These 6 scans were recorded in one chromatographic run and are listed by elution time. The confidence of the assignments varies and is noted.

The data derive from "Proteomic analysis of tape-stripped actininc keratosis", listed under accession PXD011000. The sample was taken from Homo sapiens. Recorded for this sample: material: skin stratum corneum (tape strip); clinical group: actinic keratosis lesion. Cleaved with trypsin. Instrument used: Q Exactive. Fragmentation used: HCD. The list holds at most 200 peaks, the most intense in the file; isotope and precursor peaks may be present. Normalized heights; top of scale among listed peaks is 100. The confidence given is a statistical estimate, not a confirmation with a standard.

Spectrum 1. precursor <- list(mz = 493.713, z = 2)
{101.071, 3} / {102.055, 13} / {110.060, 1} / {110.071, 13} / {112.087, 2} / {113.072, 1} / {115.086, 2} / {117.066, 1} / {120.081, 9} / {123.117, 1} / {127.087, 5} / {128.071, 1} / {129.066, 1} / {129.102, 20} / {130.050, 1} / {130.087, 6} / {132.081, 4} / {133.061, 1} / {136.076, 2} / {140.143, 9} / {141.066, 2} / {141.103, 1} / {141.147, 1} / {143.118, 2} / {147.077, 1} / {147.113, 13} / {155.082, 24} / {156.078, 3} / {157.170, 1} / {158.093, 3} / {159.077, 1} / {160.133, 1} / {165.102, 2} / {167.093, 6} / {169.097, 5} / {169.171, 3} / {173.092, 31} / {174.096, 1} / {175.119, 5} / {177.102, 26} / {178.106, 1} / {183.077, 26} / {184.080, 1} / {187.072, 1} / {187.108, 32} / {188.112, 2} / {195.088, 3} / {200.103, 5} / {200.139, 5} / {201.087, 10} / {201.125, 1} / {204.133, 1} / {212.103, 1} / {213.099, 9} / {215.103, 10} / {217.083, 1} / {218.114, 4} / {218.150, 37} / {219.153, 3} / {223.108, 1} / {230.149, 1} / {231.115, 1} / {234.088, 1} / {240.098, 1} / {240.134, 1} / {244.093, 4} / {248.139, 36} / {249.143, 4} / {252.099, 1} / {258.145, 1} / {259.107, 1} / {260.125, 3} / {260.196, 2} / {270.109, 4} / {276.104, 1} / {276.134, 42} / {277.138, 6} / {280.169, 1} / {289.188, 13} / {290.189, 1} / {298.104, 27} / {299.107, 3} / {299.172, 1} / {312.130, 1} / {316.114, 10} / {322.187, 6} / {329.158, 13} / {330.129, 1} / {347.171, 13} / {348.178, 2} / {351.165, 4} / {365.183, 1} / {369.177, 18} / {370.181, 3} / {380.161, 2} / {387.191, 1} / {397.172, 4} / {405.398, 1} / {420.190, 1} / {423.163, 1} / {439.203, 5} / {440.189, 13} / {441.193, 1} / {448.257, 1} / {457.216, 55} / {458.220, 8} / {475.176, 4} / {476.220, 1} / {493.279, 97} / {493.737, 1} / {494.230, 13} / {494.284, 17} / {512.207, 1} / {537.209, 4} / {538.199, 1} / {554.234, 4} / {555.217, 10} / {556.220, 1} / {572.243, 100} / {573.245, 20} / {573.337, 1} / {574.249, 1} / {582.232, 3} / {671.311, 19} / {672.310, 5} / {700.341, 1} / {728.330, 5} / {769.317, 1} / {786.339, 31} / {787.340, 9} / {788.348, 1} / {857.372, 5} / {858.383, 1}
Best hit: unassigned
Observed mass: 985.411 Da

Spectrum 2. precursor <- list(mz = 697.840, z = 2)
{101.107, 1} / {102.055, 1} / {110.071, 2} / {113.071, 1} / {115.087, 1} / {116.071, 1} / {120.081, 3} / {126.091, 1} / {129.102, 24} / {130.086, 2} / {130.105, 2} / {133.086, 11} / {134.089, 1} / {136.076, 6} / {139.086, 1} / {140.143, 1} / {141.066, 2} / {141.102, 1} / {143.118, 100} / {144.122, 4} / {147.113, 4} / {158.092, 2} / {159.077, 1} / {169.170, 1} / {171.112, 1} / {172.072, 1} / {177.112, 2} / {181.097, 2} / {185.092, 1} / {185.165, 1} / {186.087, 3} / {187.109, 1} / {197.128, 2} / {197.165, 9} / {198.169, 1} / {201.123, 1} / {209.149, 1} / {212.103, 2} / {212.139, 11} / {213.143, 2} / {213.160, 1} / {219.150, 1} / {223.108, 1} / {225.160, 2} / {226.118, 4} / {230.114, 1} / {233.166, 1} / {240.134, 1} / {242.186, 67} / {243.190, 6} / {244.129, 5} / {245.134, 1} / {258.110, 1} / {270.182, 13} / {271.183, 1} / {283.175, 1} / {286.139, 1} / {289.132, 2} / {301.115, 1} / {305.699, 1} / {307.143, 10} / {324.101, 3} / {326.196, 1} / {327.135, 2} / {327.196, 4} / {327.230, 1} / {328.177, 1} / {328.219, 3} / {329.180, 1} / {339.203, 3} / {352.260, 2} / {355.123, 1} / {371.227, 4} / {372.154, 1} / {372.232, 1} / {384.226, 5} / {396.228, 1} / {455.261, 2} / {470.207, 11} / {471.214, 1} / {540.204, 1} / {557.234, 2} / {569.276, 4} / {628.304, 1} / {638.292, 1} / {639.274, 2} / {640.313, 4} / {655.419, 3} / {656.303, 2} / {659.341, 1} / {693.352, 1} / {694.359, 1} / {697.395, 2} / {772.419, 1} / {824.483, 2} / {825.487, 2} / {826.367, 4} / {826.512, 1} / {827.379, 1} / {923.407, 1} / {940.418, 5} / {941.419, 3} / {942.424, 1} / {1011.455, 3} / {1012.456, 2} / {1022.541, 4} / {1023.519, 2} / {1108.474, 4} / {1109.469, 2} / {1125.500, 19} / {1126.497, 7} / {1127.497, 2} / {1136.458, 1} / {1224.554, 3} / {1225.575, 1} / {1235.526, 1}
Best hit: [Carbamidomethyl]-LVNANGEAVYC[Carbamidomethyl]K
Confidence in the match: 0.70
Not ruled out: n/a
Observed mass: 1393.665 Da
Matched peaks:
147.113 y1
307.143 y2
470.207 y3
569.276 y4
640.313 y5
940.418 y8
1011.455 y9
1125.500 y10
171.112 b1
270.182 b2
384.226 b3
455.261 b4
129.102 y1-H2O
130.086 y1-NH3
289.132 y2-H2O
1108.474 y10-NH3
143.118 a1
242.186 a2
158.092 internal NA-CO
172.072 internal NG
186.087 internal NA
258.110 internal GEA
301.115 internal NGE
324.101 internal YC[Carbamidomethyl]
372.154 internal ANGE
101.107 K immonium
102.055 E immonium
136.076 Y immonium
130.105 y1-H2O isotope
144.122 a1 isotope
243.190 a2 isotope
271.183 b2 isotope
471.214 y3 isotope
941.419 y8 isotope
942.424 y8 2nd isotope
1012.456 y9 isotope
1109.469 y10-NH3 isotope
1126.497 y10 isotope
1127.497 y10 2nd isotope

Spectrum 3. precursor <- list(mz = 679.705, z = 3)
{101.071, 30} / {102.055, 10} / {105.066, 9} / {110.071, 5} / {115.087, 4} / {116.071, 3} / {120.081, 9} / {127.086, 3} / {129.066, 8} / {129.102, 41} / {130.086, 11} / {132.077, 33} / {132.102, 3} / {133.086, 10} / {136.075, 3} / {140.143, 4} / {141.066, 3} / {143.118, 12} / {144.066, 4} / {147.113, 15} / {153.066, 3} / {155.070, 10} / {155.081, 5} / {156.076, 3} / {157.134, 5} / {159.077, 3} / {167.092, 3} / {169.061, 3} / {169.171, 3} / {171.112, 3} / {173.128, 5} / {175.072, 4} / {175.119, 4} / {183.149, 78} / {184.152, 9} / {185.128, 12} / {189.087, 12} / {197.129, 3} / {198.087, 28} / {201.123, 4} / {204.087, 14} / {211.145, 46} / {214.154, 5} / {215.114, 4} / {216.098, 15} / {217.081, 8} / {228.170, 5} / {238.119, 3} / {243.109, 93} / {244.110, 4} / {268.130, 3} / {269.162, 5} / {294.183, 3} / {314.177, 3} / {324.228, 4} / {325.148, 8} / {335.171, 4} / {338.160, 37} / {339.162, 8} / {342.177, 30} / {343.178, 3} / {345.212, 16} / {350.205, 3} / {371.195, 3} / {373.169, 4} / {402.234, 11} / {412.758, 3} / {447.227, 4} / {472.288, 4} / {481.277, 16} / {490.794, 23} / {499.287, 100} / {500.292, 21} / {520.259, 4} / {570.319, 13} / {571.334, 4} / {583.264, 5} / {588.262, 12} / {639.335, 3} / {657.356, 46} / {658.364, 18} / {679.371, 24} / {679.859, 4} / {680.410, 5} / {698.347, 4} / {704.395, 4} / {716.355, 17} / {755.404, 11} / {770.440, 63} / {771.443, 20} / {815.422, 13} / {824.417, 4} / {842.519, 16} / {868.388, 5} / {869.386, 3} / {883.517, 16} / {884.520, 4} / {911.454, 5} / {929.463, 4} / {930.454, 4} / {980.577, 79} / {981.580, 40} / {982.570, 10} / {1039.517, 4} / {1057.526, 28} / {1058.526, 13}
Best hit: [Carbamidomethyl]-GQVKPSTSSQPILSAPGPTK
Confidence in the match: 0.70
Not ruled out: n/a
Observed mass: 2036.093 Da
Matched peaks:
147.113 y1
345.212 y3
402.234 y4
499.287 y5
570.319 y6
657.356 y7
770.440 y8
883.517 y9
980.577 y10
490.794 y10^2
243.109 b2
342.177 b3
755.404 b7
929.463 b9
1057.526 b10
129.102 y1-H2O
130.086 y1-NH3
116.071 y2-NH3^2
481.277 y5-H2O
325.148 b3-NH3
911.454 b9-H2O
1039.517 b10-H2O
520.259 b10-H2O^2
215.114 a2
127.086 internal PG-CO
141.066 internal SA-H2O
155.081 internal PG
159.077 internal SA
173.128 internal LS-CO
175.072 internal SS
183.149 internal PI-CO
189.087 internal ST
198.087 internal SQ-H2O
201.123 internal LS
211.145 internal PI
216.098 internal SQ
228.170 internal VK
324.228 internal PIL
373.169 internal PSTS
588.262 internal PSTSSQ
101.071 Q immonium
184.152 internal PI-CO isotope
244.110 b2 isotope
343.178 b3 isotope
500.292 y5 isotope
658.364 y7 isotope
771.443 y8 isotope
884.520 y9 isotope
981.580 y10 isotope
1058.526 b10 isotope

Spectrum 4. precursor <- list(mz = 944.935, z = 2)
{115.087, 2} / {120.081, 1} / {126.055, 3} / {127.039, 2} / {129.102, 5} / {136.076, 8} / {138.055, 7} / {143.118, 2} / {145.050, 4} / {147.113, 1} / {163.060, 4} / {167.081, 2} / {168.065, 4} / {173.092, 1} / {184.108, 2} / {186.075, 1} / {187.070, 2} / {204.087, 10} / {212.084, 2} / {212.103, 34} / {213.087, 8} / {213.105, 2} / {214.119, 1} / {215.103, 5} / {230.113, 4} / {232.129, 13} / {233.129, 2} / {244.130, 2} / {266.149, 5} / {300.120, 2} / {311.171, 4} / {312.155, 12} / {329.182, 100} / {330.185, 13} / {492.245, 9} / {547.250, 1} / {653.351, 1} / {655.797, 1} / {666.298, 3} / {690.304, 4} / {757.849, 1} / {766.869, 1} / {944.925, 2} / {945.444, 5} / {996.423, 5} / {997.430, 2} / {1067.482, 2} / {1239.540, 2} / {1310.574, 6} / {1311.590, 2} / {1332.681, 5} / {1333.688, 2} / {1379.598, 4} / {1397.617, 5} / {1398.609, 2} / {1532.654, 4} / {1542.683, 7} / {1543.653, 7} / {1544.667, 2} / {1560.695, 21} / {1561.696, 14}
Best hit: DKNNH[Carbamidomethyl]C[Carbamidomethyl]GIATAASYPNV
Confidence in the match: 0.65
Not ruled out: [Carbamidomethyl]-DKNNHC[Carbamidomethyl]GIATAASYPNV (0.05)
The peaks do not settle the modification site.
Observed mass: 1887.855 Da
Matched peaks (best match):
232.129 y2
329.182 y3
492.245 y4
244.130 b2
666.298 b5
996.423 b8
1067.482 b9
1239.540 b11
1310.574 b12
655.797 b12^2
1397.617 b13
1560.695 b14
214.119 y2-H2O
215.103 y2-NH3
311.171 y3-H2O
312.155 y3-NH3
757.849 y14-NH3^2
1379.598 b13-H2O
690.304 b13-H2O^2
1542.683 b14-H2O
1543.653 b14-NH3
173.092 internal AT
184.108 internal PN-CO
212.103 internal PN
230.113 internal AAS
136.076 Y immonium
213.105 internal PN isotope
330.185 y3 isotope
997.430 b8 isotope
1398.609 b13 isotope
1544.667 b14-NH3 isotope
1561.696 b14 isotope

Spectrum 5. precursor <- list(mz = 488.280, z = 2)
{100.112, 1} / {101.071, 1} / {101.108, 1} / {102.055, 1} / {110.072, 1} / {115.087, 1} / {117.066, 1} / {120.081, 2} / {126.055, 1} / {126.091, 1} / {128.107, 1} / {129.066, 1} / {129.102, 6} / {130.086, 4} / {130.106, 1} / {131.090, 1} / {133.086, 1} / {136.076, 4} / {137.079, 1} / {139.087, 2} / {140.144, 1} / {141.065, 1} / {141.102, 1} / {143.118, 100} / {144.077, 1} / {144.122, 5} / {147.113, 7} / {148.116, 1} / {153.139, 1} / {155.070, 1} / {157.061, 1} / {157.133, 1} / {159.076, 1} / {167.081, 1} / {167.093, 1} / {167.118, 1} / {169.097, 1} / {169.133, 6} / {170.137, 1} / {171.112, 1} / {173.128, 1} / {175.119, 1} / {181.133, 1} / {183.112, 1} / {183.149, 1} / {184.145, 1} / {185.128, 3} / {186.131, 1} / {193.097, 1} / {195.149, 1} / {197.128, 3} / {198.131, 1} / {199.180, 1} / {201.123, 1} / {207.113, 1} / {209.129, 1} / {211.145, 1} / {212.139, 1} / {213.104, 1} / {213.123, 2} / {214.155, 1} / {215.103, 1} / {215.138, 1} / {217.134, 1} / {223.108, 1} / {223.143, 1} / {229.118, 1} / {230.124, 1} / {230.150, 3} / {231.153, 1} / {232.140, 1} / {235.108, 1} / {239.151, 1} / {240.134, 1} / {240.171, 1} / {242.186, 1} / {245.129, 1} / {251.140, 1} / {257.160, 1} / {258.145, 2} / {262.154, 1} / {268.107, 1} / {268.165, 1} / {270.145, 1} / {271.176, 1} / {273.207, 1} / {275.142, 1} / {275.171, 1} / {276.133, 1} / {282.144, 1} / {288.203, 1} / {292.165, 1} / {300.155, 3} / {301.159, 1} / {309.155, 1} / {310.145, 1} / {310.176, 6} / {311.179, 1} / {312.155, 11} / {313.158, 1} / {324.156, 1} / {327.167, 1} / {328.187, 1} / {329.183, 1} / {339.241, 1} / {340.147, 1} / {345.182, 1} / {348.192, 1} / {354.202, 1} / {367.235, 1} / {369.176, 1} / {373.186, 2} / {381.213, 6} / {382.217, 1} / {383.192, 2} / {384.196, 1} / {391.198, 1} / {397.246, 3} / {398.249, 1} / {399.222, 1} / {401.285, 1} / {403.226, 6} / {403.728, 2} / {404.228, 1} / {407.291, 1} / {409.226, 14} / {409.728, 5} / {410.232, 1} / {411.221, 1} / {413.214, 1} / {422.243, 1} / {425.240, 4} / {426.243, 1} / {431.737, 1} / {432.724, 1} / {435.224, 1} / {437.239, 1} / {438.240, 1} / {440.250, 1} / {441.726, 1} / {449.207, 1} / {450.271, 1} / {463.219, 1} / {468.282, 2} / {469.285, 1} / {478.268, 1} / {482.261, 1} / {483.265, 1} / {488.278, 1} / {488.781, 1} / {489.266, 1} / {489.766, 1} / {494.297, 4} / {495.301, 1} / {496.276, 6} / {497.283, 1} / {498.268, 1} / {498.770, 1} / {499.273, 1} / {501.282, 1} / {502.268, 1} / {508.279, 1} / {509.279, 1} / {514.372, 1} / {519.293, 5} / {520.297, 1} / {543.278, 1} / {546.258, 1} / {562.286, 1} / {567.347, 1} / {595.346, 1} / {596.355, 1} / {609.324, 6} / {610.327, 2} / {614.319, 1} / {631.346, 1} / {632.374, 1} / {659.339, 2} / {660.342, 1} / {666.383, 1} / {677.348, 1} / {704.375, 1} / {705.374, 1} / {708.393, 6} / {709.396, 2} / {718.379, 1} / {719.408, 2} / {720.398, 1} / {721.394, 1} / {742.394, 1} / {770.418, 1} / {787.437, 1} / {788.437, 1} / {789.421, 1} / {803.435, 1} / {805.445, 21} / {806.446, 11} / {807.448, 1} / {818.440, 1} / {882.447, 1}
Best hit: [Carbamidomethyl]-LPVDIAYK
Confidence in the match: 0.90
Not ruled out: n/a
Cleavages seen: 7 of 7
Observed mass: 974.545 Da
Order not fixed by the main ion series: none
Matched peaks:
147.113 y1
310.176 y2
381.213 y3
494.297 y4
609.324 y5
708.393 y6
805.445 y7
403.226 y7^2
171.112 b1
268.165 b2
367.235 b3
482.261 b4
595.346 b5
666.383 b6
129.102 y1-H2O
130.086 y1-NH3
292.165 y2-H2O
787.437 y7-H2O
143.118 a1
240.171 a2
339.241 a3
567.347 a5
488.278 p^2
157.133 internal IA-CO
169.133 internal PV-CO
185.128 internal IA
197.128 internal PV
201.123 internal DI-CO
207.113 internal AY-CO
215.103 internal VD
229.118 internal DI
235.108 internal AY
300.155 internal DIA
312.155 internal PVD
328.187 internal VDI
348.192 internal IAY
399.222 internal VDIA
425.240 internal PVDI
463.219 internal DIAY
496.276 internal PVDIA
659.339 internal PVDIAY
101.108 K immonium
136.076 Y immonium
130.106 y1-H2O isotope
131.090 y1-NH3 isotope
137.079 Y immonium isotope
144.122 a1 isotope
148.116 y1 isotope
170.137 internal PV-CO isotope
186.131 internal IA isotope
198.131 internal PV isotope
230.124 internal DI isotope
301.159 internal DIA isotope
311.179 y2 isotope
313.158 internal PVD isotope
382.217 y3 isotope
403.728 y7^2 isotope
404.228 y7^2 2nd isotope
426.243 internal PVDI isotope
483.265 b4 isotope
488.781 p^2 isotope
495.301 y4 isotope
497.283 internal PVDIA isotope
610.327 y5 isotope
660.342 internal PVDIAY isotope
709.396 y6 isotope
788.437 y7-H2O isotope
806.446 y7 isotope
807.448 y7 2nd isotope

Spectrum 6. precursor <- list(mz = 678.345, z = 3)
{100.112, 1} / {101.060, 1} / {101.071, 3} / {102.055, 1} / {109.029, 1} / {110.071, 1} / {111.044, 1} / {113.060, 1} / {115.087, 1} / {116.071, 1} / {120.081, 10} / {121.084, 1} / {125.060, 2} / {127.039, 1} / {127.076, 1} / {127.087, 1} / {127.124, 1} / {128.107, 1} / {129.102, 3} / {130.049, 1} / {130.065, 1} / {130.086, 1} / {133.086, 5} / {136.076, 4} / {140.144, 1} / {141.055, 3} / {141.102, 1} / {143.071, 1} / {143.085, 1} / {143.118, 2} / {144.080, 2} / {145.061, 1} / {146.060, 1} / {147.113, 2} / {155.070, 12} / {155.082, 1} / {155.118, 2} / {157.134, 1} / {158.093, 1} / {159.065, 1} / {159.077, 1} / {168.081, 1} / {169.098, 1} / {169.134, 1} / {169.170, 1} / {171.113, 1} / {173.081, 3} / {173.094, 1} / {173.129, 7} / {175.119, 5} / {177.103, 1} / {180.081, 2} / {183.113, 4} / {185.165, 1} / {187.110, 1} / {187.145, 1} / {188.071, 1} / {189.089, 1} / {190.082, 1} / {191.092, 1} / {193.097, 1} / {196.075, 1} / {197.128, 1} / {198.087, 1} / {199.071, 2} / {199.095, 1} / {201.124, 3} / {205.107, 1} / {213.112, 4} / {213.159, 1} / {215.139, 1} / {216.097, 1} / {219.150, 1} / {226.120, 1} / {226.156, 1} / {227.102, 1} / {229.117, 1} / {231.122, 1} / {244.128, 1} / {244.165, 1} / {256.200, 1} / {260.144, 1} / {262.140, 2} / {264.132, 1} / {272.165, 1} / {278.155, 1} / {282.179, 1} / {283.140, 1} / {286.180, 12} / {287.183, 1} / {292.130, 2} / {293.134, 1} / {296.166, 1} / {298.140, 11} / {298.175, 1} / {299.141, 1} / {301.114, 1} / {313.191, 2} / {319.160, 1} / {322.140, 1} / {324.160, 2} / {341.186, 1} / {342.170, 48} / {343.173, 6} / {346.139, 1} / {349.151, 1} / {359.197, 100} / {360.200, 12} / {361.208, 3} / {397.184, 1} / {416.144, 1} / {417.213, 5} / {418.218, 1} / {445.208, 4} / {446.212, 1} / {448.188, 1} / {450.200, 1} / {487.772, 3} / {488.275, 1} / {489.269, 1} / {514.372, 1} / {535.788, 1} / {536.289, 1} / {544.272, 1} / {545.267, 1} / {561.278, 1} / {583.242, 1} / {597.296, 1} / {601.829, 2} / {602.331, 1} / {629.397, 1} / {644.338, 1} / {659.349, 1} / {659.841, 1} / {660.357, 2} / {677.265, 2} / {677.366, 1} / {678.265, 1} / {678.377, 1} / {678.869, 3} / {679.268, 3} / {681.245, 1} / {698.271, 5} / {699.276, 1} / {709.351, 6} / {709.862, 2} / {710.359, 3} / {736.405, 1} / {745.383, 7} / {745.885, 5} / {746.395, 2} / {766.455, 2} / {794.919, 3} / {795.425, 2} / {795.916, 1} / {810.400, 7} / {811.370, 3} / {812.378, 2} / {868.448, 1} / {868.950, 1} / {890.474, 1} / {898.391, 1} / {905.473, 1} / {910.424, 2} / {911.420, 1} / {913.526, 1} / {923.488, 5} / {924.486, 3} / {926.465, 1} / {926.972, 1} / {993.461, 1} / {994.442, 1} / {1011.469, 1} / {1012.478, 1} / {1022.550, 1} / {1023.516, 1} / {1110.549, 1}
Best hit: SLPGQNE[Carbamidomethyl]DLVLTGYQVDK
Confidence in the match: 0.20
Not ruled out: [Carbamidomethyl]-SLPGQNEDLVLTGYQVDK (0.10); SLPGQNED[Carbamidomethyl]LVLTGYQVDK (0.10)
The peaks do not settle the modification site.
Observed mass: 2032.013 Da
Matched peaks (best match):
147.113 y1
262.140 y2
361.208 y3
489.269 y4
709.351 y6
810.400 y7
923.488 y8
1022.550 y9
201.124 b2
298.175 b3
597.296 b6
898.391 b8
1011.469 b9
1110.549 b10
129.102 y1-H2O
130.086 y1-NH3
244.128 y2-H2O
905.473 y8-H2O
709.862 y12-H2O^2
183.113 b2-H2O
993.461 b9-H2O
994.442 b9-NH3
173.129 a2
101.071 Q immonium
136.076 Y immonium
710.359 y12-H2O^2 isotope
924.486 y8 isotope
1012.478 b9 isotope